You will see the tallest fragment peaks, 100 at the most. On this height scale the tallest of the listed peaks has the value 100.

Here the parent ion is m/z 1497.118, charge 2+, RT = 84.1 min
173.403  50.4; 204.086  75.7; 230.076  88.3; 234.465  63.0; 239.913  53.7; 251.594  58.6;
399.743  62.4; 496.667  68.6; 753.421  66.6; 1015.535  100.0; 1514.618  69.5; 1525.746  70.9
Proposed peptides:
1. DNVYYYDEEGGGEEDQDFDLSQLHR - 60%
Peaks accounted for: 230.076 [b2] | 1015.535 [y8]

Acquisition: The sample is from Homo sapiens. Sample conditions: material: retinal pigment epithelium, organelle-enriched fraction; clinical group: early AMD (Minnesota Grading System stage 2). The digest was prepared with trypsin. Instrument: Orbitrap Fusion Lumos.